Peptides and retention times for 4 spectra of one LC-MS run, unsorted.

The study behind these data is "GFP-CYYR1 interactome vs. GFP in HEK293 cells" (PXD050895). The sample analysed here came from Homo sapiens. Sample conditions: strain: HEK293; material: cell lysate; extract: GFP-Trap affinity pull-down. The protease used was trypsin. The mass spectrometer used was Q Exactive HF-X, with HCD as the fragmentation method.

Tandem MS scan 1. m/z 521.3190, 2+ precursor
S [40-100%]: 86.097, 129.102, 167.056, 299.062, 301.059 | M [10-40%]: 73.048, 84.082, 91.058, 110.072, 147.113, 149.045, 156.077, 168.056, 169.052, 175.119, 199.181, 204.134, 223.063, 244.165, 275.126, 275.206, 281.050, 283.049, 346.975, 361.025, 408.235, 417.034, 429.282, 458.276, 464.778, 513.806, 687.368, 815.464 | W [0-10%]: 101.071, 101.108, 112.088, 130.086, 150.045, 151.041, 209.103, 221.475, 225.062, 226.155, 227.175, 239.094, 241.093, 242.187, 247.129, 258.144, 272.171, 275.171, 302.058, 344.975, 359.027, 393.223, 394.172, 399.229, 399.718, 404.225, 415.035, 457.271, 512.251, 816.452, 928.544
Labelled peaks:
y1: 147.113
y2: 204.134
y4: 429.282
y6: 687.368
y7: 815.464
y7^2: 408.235
y8: 928.544
y8^2: 464.778
b2: 227.175
y1-H2O: 129.102
y1-NH3: 130.086
y7-H2O^2: 399.229
y7-NH3^2: 399.718
a2: 199.181
imm. K-NH3: 84.082
imm. L/I: 86.097
imm. K: 101.108
What it could be: {"ILKEEPKGK": "99%"}
Elution time: 15.4 minutes

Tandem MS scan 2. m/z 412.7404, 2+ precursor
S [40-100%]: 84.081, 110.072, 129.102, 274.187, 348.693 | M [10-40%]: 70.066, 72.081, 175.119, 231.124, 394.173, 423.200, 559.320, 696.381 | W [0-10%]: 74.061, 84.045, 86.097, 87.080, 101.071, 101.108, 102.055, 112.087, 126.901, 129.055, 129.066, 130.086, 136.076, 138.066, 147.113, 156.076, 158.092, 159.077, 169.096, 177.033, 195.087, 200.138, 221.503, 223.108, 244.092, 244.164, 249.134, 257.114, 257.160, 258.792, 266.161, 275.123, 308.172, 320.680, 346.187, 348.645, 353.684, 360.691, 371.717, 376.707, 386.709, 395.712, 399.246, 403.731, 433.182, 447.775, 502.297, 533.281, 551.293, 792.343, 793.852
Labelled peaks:
y1: 175.119
y2: 274.187
y4: 502.297
y5: 559.320
y6: 696.381
y6^2: 348.693
b2: 266.161
b5: 551.293
y1-NH3: 158.092
y2-NH3: 257.160
b2-NH3: 249.134
b5-H2O: 533.281
a1: 101.108
prec-H2O^2: 403.731
int(HG): 195.087
int(HGI): 308.172
int(HGID): 423.200
imm. V: 72.081
imm. K-NH3: 84.081
imm. L/I: 86.097
imm. H: 110.072
imm. R-NH3: 112.087
What it could be: {"KHGIDVR": "99%"}
Elution time: 15.8 minutes

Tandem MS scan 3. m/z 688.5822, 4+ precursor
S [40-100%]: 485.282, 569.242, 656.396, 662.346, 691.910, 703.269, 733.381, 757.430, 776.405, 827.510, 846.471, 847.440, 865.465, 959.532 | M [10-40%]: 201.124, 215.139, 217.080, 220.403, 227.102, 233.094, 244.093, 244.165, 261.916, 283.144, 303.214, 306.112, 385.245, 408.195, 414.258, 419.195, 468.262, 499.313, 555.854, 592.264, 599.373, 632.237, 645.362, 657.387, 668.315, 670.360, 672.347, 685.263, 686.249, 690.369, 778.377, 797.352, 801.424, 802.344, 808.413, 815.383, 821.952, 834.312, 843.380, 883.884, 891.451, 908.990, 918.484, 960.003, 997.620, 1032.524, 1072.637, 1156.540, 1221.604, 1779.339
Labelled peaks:
y2: 303.214
y7: 827.510
y7^2: 414.258
y9: 997.620
y9^2: 499.313
y10^2: 555.854
y11^2: 599.373
y12^2: 656.396
y13^2: 691.910
y14^2: 757.430
y15^2: 821.952
y16^2: 865.465
y17^2: 908.990
b2: 244.093
b5: 632.237
b6: 703.269
b7: 834.312
b6-H2O: 685.263
b6-NH3: 686.249
What it could be: {"QDMEQAMTSSEMANSLGLPALKDRK": "99%"}
Another precursor seems to contribute: TGM(+15.99)ILLAGEITSR [z=2] - b3 306.112, b4 419.195, b6 645.362, y6 662.346, y7 733.381, y8 846.471, y10 1072.637
Elution time: 64.1 minutes

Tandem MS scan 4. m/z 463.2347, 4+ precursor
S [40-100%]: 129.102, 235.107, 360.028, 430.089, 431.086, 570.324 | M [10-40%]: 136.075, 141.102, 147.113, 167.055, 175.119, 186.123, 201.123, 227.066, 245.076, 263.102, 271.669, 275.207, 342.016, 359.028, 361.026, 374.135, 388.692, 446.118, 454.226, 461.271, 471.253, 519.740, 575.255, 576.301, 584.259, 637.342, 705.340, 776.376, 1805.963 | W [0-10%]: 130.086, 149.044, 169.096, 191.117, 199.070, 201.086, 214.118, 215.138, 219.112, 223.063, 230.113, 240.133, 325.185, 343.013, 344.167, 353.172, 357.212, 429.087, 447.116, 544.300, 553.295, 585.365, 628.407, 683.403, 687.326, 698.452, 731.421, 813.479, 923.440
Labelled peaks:
y1: 147.113
y2: 275.207
y4: 461.271
y5: 576.301
y6: 705.340
y6^2: 353.172
y7: 776.376
y7^2: 388.692
y8: 923.440
y9^2: 519.740
y10^2: 584.259
b2: 214.118
b4: 471.253
b5: 570.324
b6: 683.403
y1-H2O: 129.102
y1-NH3: 130.086
y6-H2O: 687.326
y6-H2O^2: 344.167
y10-H2O^2: 575.255
b3-NH3: 325.185
b4-NH3: 454.226
b5-NH3: 553.295
a2: 186.123
int(VKE): 357.212
What it could be: {"NVKEVLEDFAEDGEKK": "99%"}
Elution time: 52.4 minutes